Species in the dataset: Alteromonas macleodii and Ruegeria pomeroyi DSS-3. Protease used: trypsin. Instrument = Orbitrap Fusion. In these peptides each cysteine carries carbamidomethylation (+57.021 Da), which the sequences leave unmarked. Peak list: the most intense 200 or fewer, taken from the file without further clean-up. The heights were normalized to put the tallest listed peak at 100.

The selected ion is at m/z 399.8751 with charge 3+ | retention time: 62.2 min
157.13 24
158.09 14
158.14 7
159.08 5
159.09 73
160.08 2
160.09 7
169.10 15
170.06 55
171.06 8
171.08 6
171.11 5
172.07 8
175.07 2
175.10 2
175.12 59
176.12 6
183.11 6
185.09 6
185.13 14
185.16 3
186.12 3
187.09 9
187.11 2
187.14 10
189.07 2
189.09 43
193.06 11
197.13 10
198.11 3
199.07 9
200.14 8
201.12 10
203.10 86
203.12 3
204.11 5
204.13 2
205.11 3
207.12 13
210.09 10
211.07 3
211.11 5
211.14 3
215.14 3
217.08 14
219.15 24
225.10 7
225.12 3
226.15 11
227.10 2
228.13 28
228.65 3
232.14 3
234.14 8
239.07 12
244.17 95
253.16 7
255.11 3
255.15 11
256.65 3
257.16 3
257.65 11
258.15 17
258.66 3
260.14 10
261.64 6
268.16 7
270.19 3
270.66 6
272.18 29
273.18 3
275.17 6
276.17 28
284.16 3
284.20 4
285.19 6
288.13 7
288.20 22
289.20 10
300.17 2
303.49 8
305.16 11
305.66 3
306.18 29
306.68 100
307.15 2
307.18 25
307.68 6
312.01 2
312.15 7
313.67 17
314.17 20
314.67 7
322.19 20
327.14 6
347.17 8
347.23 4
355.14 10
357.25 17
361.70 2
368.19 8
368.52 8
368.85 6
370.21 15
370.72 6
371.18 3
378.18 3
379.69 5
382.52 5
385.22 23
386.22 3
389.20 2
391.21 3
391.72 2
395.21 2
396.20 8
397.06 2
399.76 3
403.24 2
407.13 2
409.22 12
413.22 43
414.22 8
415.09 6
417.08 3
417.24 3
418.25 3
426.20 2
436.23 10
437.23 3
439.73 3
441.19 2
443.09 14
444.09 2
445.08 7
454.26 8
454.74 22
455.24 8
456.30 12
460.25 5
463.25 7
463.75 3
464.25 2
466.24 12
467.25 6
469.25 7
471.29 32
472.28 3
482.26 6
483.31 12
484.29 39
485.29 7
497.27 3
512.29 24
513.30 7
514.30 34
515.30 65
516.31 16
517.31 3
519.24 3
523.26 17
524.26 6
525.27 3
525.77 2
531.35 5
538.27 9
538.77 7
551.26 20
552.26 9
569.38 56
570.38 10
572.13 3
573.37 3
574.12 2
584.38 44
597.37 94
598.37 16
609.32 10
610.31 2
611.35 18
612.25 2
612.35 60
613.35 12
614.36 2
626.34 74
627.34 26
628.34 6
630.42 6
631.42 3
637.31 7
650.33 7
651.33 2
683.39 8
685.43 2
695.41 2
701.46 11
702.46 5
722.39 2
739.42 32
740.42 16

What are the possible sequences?
NGTWINVHTR
Match confidence: secure, 99%

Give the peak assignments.
y1-NH3 158.09; Imm-W 159.09; Imm-W M+1 160.09; b2 172.07; y1 175.12; y1 M+1 176.12; y3-H2O^2+ 198.11; y3^2+ 207.12; b3-H2O 255.11; y4^2+ 256.65; y2 276.17; y5^2+ 313.67; y6-NH3^2+ 361.70; y6^2+ 370.21; y6^2+ M+1 370.72; y3-H2O 395.21; y3-NH3 396.20; y3 413.22; y3 M+1 414.22; b4-H2O 441.19; y7-NH3^2+ 454.74; y7-NH3^2+ M+1 455.24; y7^2+ 463.25; y7^2+ M+1 463.75; y7^2+ M+2 464.25; y4 512.29; y4 M+1 513.30; y5 626.34; y5 M+1 627.34; y5 M+2 628.34; y6-NH3 722.39; y6 739.42; y6 M+1 740.42

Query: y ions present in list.
y1, y2, y3, y4, y5, y6 and y7.